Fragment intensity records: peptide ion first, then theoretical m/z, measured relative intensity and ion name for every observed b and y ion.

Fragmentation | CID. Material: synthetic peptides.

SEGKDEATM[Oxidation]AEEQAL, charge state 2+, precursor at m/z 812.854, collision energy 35
747.307		100 <b(14)++>
711.788		70 <b(13)++>
717.305		54 <b(7)>
965.388		54 <b(9)>
1165.468		52 <b(11)>
908.403		36 <y(8)>
1036.425		35 <b(10)>
704.817		32 <y(13)++>
1294.510		32 <b(12)>
646.268		25 <b(6)>
660.320		21 <y(6)>
676.306		20 <y(12)++>
647.759		19 <b(12)++>
979.440		14 <y(9)>
818.353		12 <b(8)>
517.225		11 <b(5)>
589.283		8 <y(5)>
460.240		8 <y(4)>
1108.483		7 <y(10)>
331.198		7 <y(3)>
1422.569		6 <b(13)>
1223.510		5 <y(11)>
583.237		5 <b(11)++>
402.198		5 <b(4)>
1408.626		4 <y(13)>
769.338		3 <y(14)++>
483.198		3 <b(9)++>
1351.605		1 <y(12)>
274.103		1 <b(3)>
359.156		1 <b(7)++>
1493.606		1 <b(14)>

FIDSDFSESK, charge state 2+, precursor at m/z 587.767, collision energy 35
914.374		100 <y(8)>
261.160		17 <b(2)>
799.347		12 <y(7)>
376.187		6 <b(3)>
234.145		5 <y(2)>
597.288		5 <y(5)>
712.315		4 <y(6)>
450.219		4 <y(4)>
1027.458		2 <y(9)>
941.389		2 <b(8)>
1028.421		2 <b(9)>
514.233		2 <y(9)++>
463.219		2 <b(4)>
725.314		2 <b(6)>
363.187		1 <y(3)>
457.691		1 <y(8)++>
812.346		1 <b(7)>
299.148		1 <y(5)++>
400.177		1 <y(7)++>

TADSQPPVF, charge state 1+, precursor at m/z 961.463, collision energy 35
459.260		100 <y(4)>
796.384		21 <b(8)>
362.207		2 <y(3)>
600.262		2 <b(6)>
503.210		1 <b(5)>
789.378		1 <y(7)>
587.319		1 <y(5)>
674.351		1 <y(6)>
697.315		1 <b(7)>
375.151		1 <b(4)>
288.119		1 <b(3)>

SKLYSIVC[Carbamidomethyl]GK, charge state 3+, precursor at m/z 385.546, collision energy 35
463.233		100 <y(4)>
364.165		35 <y(3)>
346.703		24 <b(6)++>
232.120		22 <y(4)++>
579.314		21 <b(5)>
288.662		11 <y(5)++>
692.398		11 <b(6)>
290.160		8 <b(5)++>
576.317		8 <y(5)>
492.282		7 <b(4)>
396.237		6 <b(7)++>
329.218		4 <b(3)>
246.644		3 <b(4)++>
470.252		3 <y(8)++>
147.113		3 <y(1)>
216.134		3 <b(2)>
204.134		2 <y(2)>
476.252		2 <b(8)++>
413.710		1 <y(7)++>
663.349		1 <y(6)>
504.763		1 <b(9)++>
791.466		1 <b(7)>
165.113		1 <b(3)++>
826.413		1 <y(7)>

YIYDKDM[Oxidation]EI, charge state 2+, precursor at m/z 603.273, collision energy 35
929.392		100 <y(7)>
277.155		26 <b(2)>
537.726		22 <b(8)++>
766.329		12 <y(6)>
1074.445		7 <b(8)>
798.367		6 <b(6)>
945.402		6 <b(7)>
465.200		4 <y(7)++>
440.218		4 <b(3)>
555.245		3 <b(4)>
651.302		3 <y(5)>
1042.476		2 <y(8)>
683.340		1 <b(5)>
521.742		1 <y(8)++>
408.180		1 <y(3)>
261.145		1 <y(2)>
473.205		1 <b(7)++>
399.687		1 <b(6)++>
326.155		1 <y(5)++>
342.174		1 <b(5)++>
383.668		1 <y(6)++>

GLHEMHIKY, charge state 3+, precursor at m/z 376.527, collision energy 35
479.234		100 <y(7)++>
353.160		25 <b(6)++>
346.183		24 <y(5)++>
182.081		22 <y(1)>
437.214		12 <b(4)>
473.750		11 <b(8)++>
423.260		11 <y(3)>
310.176		8 <y(2)>
171.113		8 <b(2)>
308.172		7 <b(3)>
410.705		6 <y(6)++>
280.663		4 <y(4)++>
409.703		4 <b(7)++>
560.319		3 <y(4)>
818.398		2 <b(7)>
568.255		2 <b(5)>
705.314		1 <b(6)>
820.402		1 <y(6)>
691.360		1 <y(5)>
212.134		1 <y(3)++>
219.111		1 <b(4)++>